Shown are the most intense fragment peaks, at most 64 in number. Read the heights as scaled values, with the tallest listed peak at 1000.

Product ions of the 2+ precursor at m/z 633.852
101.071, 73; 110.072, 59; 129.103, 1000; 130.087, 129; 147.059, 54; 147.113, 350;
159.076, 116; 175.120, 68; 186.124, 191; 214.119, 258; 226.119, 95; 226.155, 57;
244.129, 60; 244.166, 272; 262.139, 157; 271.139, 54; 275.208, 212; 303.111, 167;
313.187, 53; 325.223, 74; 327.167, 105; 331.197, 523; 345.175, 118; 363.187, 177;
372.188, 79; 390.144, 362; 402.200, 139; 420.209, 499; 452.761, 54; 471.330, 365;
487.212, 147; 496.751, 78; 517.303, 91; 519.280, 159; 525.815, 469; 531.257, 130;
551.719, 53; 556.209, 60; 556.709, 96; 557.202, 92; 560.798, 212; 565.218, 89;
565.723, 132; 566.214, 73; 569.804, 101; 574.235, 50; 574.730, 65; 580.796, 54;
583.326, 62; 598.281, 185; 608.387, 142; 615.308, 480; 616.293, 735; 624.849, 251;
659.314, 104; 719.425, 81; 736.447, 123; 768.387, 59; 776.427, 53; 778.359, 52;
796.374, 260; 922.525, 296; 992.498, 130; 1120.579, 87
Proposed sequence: TDKWQHPVKK
Estimated confidence: 0.99
Other candidates: none close
Modifications: none; Matched intensity: 44%; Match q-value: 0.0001; Source protein: RNA polymerase II-associated protein 1 (PAF1, P38351); Position in protein: 168-177; Observed mass: 1265.689 Da; Order taken from the database: P7-V8
Marked peaks:
129.103: y1-H2O
525.815: y8²⁺
471.330: y4
147.113: y1
922.525: y7
796.374: b6
624.849: parent-H2O²⁺
560.798: b9²⁺
275.208: y2
608.387: y5
992.498: b8
531.257: b4
130.087: y1-NH3
736.447: y6
345.175: b3
327.167: b3-H2O
659.314: b5
517.303: y8-NH3²⁺
719.425: y6-NH3
496.751: b8²⁺
325.223: int PVK
101.071: imm(Q)
583.326: y9²⁺
110.072: imm(H)
778.359: b6-H2O

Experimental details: The sample comes from Saccharomyces cerevisiae. Sample details: treatment: anti-FLAG pull-down (bait Xrn1-FLAG); extract: SDS-PAGE in-gel tryptic digest. Digestion of the proteins employed trypsin. MS instrument: Q Exactive | fragmentation: HCD.